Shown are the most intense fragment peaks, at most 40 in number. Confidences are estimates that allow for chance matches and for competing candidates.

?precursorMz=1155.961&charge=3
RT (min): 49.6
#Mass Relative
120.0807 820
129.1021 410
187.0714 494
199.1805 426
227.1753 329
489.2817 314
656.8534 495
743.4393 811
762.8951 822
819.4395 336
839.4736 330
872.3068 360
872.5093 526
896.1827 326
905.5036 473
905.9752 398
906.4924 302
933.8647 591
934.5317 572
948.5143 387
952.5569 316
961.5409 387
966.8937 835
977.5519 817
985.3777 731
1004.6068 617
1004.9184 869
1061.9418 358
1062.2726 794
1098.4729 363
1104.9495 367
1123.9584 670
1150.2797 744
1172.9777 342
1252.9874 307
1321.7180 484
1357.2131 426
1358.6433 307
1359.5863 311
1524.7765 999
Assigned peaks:
120.0807  F immonium
489.2817  y8++
656.8534  y11++
743.4393  y6
762.8951  y13++
819.4395  y14++
977.5519  y8
1150.2797  p-NH3+++
1524.7765  y13
Plausible peptides: {"TGISPELFQRVGSILTELPDSFTPHPTLEKR": "60%"}
Observed mass: 3464.861 Da

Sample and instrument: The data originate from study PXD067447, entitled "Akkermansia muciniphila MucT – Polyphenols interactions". This sample is of Akkermansia muciniphila ATCC BAA-835 origin. Conditions of this sample: strain: MucT (ATCC BAA-835); material: cells; medium: basal medium; treatment: vehicle control; time: 21 h. Protein digestion was performed with trypsin. The instrument was Orbitrap Exploris 480, and the fragmentation method was HCD.